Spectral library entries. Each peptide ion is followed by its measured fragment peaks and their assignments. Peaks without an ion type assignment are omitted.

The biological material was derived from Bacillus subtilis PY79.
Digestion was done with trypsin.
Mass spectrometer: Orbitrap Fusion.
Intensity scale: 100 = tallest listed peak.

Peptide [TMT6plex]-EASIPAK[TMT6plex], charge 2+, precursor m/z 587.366
m/z 1173.730: 100 "parent"
m/z 815.522: 9 "y6"
m/z 630.369: 32 "b4"
m/z 612.359: 10 "b4-18"
m/z 602.373: 21 "a4"
m/z 544.368: 87 "y3"
m/z 517.284: 63 "b3"
m/z 499.274: 9 "b3-18"
m/z 489.289: 10 "a3"
m/z 447.315: 7 "y2"
m/z 430.252: 16 "b2"
m/z 376.277: 35 "y1"
m/z 359.214: 20 "b1"
m/z 331.219: 12 "a1"
m/z 230.171: 61 "tag ion"
Probability: 0.99

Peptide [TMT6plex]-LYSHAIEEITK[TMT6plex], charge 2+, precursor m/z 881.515
m/z 1285.700: 5 "b9"
m/z 1256.707: 8 "y9"
m/z 1172.617: 15 "b8"
m/z 1169.676: 6 "y8"
m/z 1043.576: 11 "b7"
m/z 1032.617: 18 "y7"
m/z 961.579: 15 "y6"
m/z 914.532: 13 "b6"
m/z 886.538: 7 "a6"
m/z 848.496: 19 "y5"
m/z 801.448: 32 "b5"
m/z 773.453: 9 "a5"
m/z 730.412: 32 "b4"
m/z 719.452: 11 "y4"
m/z 712.401: 6 "b4-18"
m/z 702.416: 18 "a4"
m/z 593.351: 27 "b3"
m/z 590.409: 13 "y3"
m/z 565.356: 8 "a3"
m/z 506.319: 29 "b2"
m/z 477.325: 27 "y2"
m/z 376.277: 34 "y1"
m/z 343.255: 37 "b1"
m/z 315.260: 22 "a1"
m/z 230.170: 100 "tag ion"
m/z 209.103: 5 "internal HA"
m/z 136.075: 7 "Imm-Y"
m/z 110.071: 18 "Imm-H"
Probability: 0.99

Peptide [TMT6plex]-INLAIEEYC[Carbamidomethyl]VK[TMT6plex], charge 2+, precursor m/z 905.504
m/z 1240.646: 8 "y8"
m/z 1175.651: 5 "b8"
m/z 1169.608: 8 "y7"
m/z 1056.524: 11 "y6"
m/z 1012.589: 15 "b7"
m/z 927.482: 9 "y5"
m/z 883.547: 16 "b6"
m/z 798.440: 15 "y4"
m/z 754.505: 15 "b5"
m/z 641.420: 44 "b4"
m/z 635.377: 14 "y3"
m/z 613.425: 5 "a4"
m/z 570.383: 32 "b3"
m/z 542.388: 19 "a3"
m/z 475.346: 10 "y2"
m/z 457.299: 43 "b2"
m/z 429.303: 9 "a2"
m/z 376.277: 37 "y1"
m/z 343.255: 23 "b1"
m/z 315.260: 27 "a1"
m/z 299.172: 7 "internal NLA"
m/z 230.171: 100 "tag ion"
m/z 228.135: 6 "internal NL"
m/z 136.076: 7 "Imm-Y"
Probability: 0.90

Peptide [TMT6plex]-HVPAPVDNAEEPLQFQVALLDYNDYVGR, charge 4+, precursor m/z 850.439
m/z 1726.897: 8 "b14"
m/z 1598.843: 7 "b13"
m/z 1485.757: 20 "b12"
m/z 1388.704: 100 "b11"
m/z 1371.674: 18 "b11-17"
m/z 1259.662: 45 "b10"
m/z 1242.641: 10 "b10-17"
m/z 1130.621: 49 "b9"
m/z 1059.581: 41 "b8"
m/z 945.537: 39 "b7"
m/z 830.512: 21 "b6"
m/z 731.442: 11 "b5"
m/z 634.390: 85 "b4"
m/z 614.332: 8 "internal PLQFQ"
m/z 609.301: 56 "y5"
m/z 606.395: 8 "a4"
m/z 494.274: 42 "y4"
m/z 466.299: 69 "b2"
m/z 367.230: 25 "b1"
m/z 339.204: 33 "internal PLQ"
m/z 312.156: 9 "internal PVD"
m/z 276.135: 14 "internal QF"
m/z 232.141: 9 "y2"
m/z 230.171: 20 "tag ion"
m/z 211.145: 11 "internal PL"
m/z 183.150: 15 "internal PL-28"
m/z 175.119: 11 "y1"
m/z 136.076: 17 "Imm-Y"
m/z 120.081: 27 "Imm-F"
Probability: 0.99